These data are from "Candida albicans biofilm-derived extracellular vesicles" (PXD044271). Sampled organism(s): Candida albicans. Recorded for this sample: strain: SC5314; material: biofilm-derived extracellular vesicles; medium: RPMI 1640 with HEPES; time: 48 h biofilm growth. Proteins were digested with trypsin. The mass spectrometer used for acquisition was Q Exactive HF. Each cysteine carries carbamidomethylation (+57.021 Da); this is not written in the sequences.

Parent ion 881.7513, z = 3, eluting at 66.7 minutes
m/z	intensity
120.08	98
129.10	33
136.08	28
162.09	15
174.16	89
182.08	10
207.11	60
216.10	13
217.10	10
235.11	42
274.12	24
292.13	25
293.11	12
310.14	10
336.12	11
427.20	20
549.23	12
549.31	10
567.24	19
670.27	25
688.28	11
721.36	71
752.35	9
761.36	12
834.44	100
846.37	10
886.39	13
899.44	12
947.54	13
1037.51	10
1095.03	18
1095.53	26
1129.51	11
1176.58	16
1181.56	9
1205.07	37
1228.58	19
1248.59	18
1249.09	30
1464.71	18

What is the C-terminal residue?
Tyrosine, Y.

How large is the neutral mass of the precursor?
Taking the proton mass 1.00728 off the m/z and then multiplying by 3 gives 2642.232 Da.

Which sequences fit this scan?
1. FSGYDYLYAVHVVDKPAYSASQY (very strong, 99%)

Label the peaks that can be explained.
- 120.08: immonium F
- 136.08: immonium Y
- 182.08: y1
- 207.11: a2
- 216.10: int. SQ
- 217.10: b2-H2O
- 235.11: b2
- 274.12: b3-H2O
- 292.13: b3
- 293.11: y2-NH3
- 310.14: y2
- 336.12: int. GYD
- 846.37: b7
- 886.39: y8
- 899.44: y16²⁺
- 1037.51: y18²⁺
- 1095.03: y19²⁺
- 1095.53: y19²⁺ iso1
- 1129.51: y10
- 1205.07: y21²⁺
- 1228.58: y11
- 1248.59: y22²⁺
- 1249.09: y22²⁺ iso1
- 1464.71: y13

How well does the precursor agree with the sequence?
Against the calculated m/z of 881.7516, the error is -0.3 ppm.

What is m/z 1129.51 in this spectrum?
m/z 1129.51 represents y10, namely the last 10 residues (DKPAYSASQY), charge 1+.

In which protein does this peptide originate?
Pbr1p (PBR1, Q5AAN7), residues 125 to 147.

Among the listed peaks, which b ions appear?
b2, b3 and b7.